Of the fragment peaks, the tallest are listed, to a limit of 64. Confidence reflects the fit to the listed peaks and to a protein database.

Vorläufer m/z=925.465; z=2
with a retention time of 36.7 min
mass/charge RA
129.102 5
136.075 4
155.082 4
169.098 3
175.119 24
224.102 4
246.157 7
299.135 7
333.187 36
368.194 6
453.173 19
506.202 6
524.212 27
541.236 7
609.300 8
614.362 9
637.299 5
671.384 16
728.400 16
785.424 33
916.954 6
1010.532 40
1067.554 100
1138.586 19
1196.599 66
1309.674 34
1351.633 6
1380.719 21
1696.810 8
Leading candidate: GPSGGNALEGPQGGGPAISAR (almost certain, 99%)
Formula: C76H124N26O28
Monoisotopic mass: 1848.9078 Da
Intensity explained: 89%
Backbone bonds with an ion: 14 of 20
Protein match: YchJ-like middle NTF2-like domain-containing protein (PANT1444_LOCUS5092, A0A7S0HEU9)
Ions assigned: b2 (155.082); int(PA) (169.098); y1 (175.119); b3-H2O (224.102); y2 (246.157); b4 (299.135); y3 (333.187); b6-NH3 (453.173); b7-NH3 (524.212); b7 (541.236); y6 (614.362); b8-NH3 (637.299); y7 (671.384); y8 (728.400); y9 (785.424); p-NH3 2+ (916.954); y11 (1010.532); y12 (1067.554); y13 (1196.599); y14 (1309.674); y15 (1380.719)

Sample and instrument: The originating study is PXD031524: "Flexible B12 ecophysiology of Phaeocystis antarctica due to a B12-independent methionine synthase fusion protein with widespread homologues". Sample species: Phaeocystis antarctica. The enzyme used for digestion was trypsin. The experiment used Q Exactive as its mass spectrometer.